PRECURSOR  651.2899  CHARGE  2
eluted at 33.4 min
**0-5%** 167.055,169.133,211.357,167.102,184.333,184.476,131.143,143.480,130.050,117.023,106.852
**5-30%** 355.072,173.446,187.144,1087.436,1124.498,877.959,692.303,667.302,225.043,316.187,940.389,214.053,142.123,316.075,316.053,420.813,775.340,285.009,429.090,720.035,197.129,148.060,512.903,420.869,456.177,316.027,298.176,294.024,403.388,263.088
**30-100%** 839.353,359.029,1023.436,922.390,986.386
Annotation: y1 +E 148.060, y2 +D 263.088, y5 +RFT 667.302, y7 +GD 839.353, y8 +M[Oxidation] 986.386, y9 +T 1087.436, b3 +LTT 316.187, y1-H2O 130.050, y8-CH4SO 922.390, y9-CH4SO 1023.436, b2-H2O 197.129, b3-H2O 298.176, a2 187.144
Top hit: LTTM[Oxidation]GDRFTDE
Confidence in the match: almost certain
Mods: oxidation on M4
Calculated mass: 1300.5605 Da
Mass error: +3.6 ppm
Intensity explained: 48%
Backbone bonds with an ion: 6 of 10
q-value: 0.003
Neutral mass: 1300.565 Da
Order not fixed by the main ion series: L1-T2, G5-D6, R7-T9

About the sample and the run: The sample was taken from Homo sapiens. No protease was used to prepare these peptides. Note that the instrument was Orbitrap Fusion.